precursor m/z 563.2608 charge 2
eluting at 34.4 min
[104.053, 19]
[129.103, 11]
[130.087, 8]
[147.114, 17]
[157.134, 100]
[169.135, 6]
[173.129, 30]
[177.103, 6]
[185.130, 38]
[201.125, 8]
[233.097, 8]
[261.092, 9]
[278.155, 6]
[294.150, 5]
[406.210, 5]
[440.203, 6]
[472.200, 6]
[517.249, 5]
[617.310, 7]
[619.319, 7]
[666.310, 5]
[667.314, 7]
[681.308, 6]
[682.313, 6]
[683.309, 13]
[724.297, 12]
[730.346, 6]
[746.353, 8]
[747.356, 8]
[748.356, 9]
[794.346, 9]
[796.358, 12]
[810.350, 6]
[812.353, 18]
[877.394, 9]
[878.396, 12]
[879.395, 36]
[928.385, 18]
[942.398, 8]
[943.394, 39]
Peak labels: y1 +K = 147.11, y2 +M = 278.16, y3 +Q = 406.21, y5 +M[+15.9949]Q = 681.31, y6 +E = 810.35, b2 +AL = 185.13, y1-H2O = 129.10, y1-NH3 = 130.09, y4-NH3 = 517.25, y5-CH4SO = 617.31, y6-CH4SO = 746.35, y7-CH4SO = 877.39, a2 = 157.13, imm M = 104.05
Assignment: ALMEM[+15.9949]QQMK - fairly confident
Molecular formula: C45H80N12O15S3
Protein match: Fibrinogen alpha chain (FGA, A0A6J2DLB9)
Location: 250-258
Taxon: Zalophus californianus
Observed mass: 1124.507 Da

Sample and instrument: The sample derives from Zalophus californianus. The sample: material: plasma, undepleted. The proteins were cleaved with trypsin. Measurements were performed with Orbitrap Fusion Lumos as the instrument.